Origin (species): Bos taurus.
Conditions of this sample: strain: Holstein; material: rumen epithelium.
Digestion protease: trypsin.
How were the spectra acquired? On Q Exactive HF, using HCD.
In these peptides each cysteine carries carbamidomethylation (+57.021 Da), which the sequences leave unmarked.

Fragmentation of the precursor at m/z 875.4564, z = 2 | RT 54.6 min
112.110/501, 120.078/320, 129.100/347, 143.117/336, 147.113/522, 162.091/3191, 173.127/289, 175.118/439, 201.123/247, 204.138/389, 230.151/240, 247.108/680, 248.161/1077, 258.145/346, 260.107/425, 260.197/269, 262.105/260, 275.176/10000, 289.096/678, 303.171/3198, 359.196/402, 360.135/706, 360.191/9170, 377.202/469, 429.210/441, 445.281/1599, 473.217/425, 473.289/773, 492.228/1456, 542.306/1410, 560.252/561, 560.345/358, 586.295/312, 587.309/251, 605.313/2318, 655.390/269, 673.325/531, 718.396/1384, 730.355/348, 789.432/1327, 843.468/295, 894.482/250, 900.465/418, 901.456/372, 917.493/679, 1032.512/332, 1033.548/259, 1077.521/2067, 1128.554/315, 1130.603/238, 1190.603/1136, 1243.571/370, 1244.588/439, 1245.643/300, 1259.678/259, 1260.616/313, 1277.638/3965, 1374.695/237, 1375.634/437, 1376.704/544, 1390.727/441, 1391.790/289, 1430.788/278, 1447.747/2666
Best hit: (+26.02)-LYGISLCQAILDETK
Reliability: highly likely, 85%
Other possibilities: something unlisted, less likely, 15%
Modifications: an acetaldehyde adduct on the N-terminus; Calculated monoisotopic mass: 1748.9019 Da; Precursor mass error: -2.1 ppm; Intensity explained: 73%; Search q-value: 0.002; Observed mass: 1748.898 Da
Annotated peaks:
112.110: a1
147.113: y1
173.127: internal IS-CO
201.123: internal IS
230.151: y2-H2O
248.161: y2
258.145: internal GIS
275.176: a2
289.096: internal CQ
303.171: b2
359.196: y3-H2O
360.135: internal CQA
360.191: b3
377.202: y3
473.217: internal LCQA
492.228: y4
587.309: y5-H2O
605.313: y5
655.390: b6-H2O
718.396: y6
789.432: y7
900.465: y8-NH3
917.493: y8
1032.512: b9
1077.521: y9
1190.603: y10
1260.616: y11-NH3
1277.638: y11
1390.727: y12
1447.747: y13